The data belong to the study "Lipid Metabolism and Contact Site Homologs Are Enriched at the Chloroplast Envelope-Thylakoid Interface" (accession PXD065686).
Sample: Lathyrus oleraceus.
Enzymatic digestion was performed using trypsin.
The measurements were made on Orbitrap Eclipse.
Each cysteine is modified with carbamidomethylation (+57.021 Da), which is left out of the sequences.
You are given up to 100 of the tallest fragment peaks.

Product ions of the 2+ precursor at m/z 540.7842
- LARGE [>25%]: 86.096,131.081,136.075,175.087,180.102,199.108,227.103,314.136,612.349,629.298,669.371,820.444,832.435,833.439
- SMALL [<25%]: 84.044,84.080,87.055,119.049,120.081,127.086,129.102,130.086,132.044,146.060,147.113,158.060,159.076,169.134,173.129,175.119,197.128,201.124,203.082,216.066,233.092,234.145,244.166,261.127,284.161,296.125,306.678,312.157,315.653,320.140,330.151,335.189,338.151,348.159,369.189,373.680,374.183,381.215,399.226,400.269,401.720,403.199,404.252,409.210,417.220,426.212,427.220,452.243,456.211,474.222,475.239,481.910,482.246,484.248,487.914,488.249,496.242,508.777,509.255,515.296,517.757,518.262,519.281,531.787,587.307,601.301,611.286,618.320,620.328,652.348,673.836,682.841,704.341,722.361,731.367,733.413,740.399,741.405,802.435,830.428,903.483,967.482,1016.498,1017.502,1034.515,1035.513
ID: IM(+15.99)SLTDGLSK [almost certain]
PTMs: oxidation on M2
Elemental formula: C45H81N11O17S
Theoretical neutral mass: 1079.5533 Da
Bonds covered: 8 of 9
From protein: tryptophan--tRNA ligase (KIW84_050679, A0A9D4WKE3)
Location: 350-359
Precursor neutral mass: 1079.554 Da
Order not shown by the fragments: G7-L8
Peak labels: {"y1": 147.11, "y2": 234.15, "y4": 404.25, "y5": 519.28, "y6": 620.33, "y7": 733.41, "y8": 820.44, "y9": 967.48, "y9++": 484.25, "b2": 261.13, "b3": 348.16, "y1-H2O": 129.10, "y1-NH3": 130.09, "y8-H2O": 802.44, "y8-H2O++": 401.72, "y9-CH4SO": 903.48, "y9-CH4SO++": 452.24, "y9-H2O++": 475.24, "b2-CH4SO": 197.13, "b3-CH4SO": 284.16, "b3-H2O": 330.15, "precursor-H2O++": 531.79, "K-NH3 immonium": 84.08, "L/I immonium": 86.10}